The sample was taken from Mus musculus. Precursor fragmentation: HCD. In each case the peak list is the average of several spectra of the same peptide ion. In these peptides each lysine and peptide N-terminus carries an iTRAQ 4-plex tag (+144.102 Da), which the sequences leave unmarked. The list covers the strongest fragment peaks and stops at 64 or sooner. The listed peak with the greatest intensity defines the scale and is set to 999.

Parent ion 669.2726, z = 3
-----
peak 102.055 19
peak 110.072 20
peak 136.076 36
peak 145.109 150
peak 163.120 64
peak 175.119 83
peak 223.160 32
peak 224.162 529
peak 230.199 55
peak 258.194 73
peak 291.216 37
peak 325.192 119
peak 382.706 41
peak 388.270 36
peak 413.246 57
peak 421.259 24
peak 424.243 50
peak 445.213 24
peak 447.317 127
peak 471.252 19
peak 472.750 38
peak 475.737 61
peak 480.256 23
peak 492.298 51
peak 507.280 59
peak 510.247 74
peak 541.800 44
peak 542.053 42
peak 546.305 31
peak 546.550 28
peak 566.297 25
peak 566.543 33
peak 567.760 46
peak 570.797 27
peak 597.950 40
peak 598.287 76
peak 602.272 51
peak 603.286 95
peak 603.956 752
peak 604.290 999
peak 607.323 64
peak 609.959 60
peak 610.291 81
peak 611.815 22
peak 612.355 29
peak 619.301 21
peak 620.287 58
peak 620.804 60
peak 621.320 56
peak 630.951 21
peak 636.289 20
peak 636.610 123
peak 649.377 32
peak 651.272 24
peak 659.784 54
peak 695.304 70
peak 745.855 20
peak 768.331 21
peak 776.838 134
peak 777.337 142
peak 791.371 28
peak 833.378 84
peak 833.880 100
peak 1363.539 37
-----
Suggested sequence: LYADS(ph)DS(ph)GEDSDKR (firm, 99%)
PTMs: phosphorylation on S5 and phosphorylation on S7
Cleavages seen: 9 of 13
Protein match: Kinesin-like protein KIF1C (Kif1c, O35071)
Protein positions: 670-683
Organism: Mus musculus
Residues the ladder does not order: S5-S7, G8-E9, S11-D12
Peak identities: 102.055 (immonium E), 136.076 (immonium Y), 145.109 (tag ion), 175.119 (y1+), 224.162 (y2++), 230.199 (a1+), 258.194 (b1+), 325.192 (y4++), 382.706 (y5++), 421.259 (b2+), 447.317 (y2+), 475.737 (y7++), 492.298 (b3+), 510.247 (y8-H3PO4++), 567.760 (y9-H3PO4++), 607.323 (b4+), 636.610 (p-H3PO4+++), 649.377 (y4+), 791.371 (b6-H3PO4+)